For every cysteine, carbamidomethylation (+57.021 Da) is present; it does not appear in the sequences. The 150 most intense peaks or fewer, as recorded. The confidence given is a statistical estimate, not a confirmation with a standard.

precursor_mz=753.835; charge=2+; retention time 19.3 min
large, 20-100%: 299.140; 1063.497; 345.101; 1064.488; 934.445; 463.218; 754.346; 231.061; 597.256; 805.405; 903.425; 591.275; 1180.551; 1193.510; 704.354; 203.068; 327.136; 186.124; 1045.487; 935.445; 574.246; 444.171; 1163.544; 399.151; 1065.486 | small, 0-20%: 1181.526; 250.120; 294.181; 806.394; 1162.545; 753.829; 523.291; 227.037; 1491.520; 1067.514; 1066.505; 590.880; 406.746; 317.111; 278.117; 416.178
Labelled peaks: 203.068 [a2], 231.061 [b2], 317.111 [a3], 345.101 [b3], 416.178 [a4], 444.171 [b4], 463.218 [y4], 574.246 [y5-NH3], 591.275 [y5], 704.354 [y6], 753.829 [p^2], 805.405 [y7], 934.445 [y8], 935.445 [y8 iso1], 1045.487 [y9-H2O], 1063.497 [y9], 1162.545 [y10], 1163.544 [y10 iso1]
Potential peptides:
1. DDNVEETIQSNDK - 99%
Modified residues: none; Theoretical neutral mass: 1505.6482 Da; Backbone bonds with an ion: 8 of 12; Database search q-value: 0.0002; Neutral mass: 1505.655 Da; Order not shown by the fragments: S10-K13

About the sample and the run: Experimental condition: organism: Plasmodium falciparum; strain: NF54; extract: streptavidin pull-down of biotinylated proteins; method: nanoLC-MS/MS Orbitrap Exploris 480 DDA positive mode. The digestion used trypsin. Fragmentation by HCD.